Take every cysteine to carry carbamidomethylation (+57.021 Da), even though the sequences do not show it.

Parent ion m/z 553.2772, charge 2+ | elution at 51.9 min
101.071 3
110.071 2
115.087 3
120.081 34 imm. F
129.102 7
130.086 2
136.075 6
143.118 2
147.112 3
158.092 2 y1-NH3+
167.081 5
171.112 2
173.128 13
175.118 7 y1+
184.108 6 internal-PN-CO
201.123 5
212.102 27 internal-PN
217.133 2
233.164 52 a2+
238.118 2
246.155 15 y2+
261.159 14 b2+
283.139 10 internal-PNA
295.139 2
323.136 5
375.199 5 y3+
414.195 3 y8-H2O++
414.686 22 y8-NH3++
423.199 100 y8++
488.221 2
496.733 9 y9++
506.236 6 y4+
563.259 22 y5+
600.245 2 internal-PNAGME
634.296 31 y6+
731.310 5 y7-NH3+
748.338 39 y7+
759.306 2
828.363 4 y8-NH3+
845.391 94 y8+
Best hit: IFPNAGMEAR
Match confidence: 99%
Precursor mass error: +1.1 ppm | Matched intensity: 88% | Bonds covered: 9 of 9 | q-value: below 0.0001 | Measured neutral mass: 1104.540 Da | Residues whose order the peaks leave open: none

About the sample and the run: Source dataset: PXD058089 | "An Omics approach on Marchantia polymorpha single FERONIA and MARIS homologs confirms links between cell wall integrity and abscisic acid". The sample analysed here came from Marchantia polymorpha. Sample conditions: run type: fraction series; material: thallus with rhizoids; pooled conditions: Tak-1, Tak-2, Mpfer-1, Mpmri-1; extract: strong cation exchange fractionation; fraction: SCX fraction 8. The protease used was trypsin. Mass spectrometer: Q Exactive Plus. Fragmentation method: HCD.